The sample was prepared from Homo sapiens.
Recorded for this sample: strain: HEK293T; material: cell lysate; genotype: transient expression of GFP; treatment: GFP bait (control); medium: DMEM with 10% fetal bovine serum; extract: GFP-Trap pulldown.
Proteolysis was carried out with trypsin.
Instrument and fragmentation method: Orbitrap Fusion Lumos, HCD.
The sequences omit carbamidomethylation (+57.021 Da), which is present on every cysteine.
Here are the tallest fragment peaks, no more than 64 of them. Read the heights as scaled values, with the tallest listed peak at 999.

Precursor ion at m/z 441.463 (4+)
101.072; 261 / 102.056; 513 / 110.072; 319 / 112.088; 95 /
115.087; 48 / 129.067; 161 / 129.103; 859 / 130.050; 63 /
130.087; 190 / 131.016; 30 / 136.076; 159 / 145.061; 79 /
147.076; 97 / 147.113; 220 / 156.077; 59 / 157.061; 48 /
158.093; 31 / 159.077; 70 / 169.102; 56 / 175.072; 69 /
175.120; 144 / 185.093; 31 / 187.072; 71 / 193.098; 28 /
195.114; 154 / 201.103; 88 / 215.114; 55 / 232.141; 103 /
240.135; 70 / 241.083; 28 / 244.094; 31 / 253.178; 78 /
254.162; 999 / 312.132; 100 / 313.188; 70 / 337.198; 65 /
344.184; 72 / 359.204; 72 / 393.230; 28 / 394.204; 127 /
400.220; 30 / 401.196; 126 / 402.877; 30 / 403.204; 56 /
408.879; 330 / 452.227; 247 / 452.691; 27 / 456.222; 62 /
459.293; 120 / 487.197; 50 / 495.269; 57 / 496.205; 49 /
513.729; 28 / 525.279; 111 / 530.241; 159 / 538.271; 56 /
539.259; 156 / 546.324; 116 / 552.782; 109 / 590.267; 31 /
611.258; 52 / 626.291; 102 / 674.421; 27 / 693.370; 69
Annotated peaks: 147.113 -> y1 +K | 459.293 -> y4 +PSK | 546.324 -> y5 +S | 674.421 -> y6 +K | 495.269 -> y9(2+) +GEE | 552.782 -> y10(2+) +D | 254.162 -> b2 +RP | 401.196 -> b3 +M(+15.99) | 201.103 -> b3(2+) | 530.241 -> b4 +E | 129.103 -> y1-18 | 130.087 -> y1-17 | 393.230 -> y7-18(2+) | 337.198 -> b3-64 | 313.188 -> KSP internal | 400.220 -> KSPS internal | 102.056 -> immonium E | 112.088 -> immonium R-17
Proposed peptide: RPM(+15.99)EEDGEEKSPSKK [0.99]
Formula: C71H119N21O29S
Theoretical neutral mass: 1761.8203 Da
Explained intensity: 48%
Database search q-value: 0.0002
Organism: Homo sapiens
Measured neutral mass: 1761.823 Da
Order not shown by the fragments: R1-P2, G7-E9, P12-K14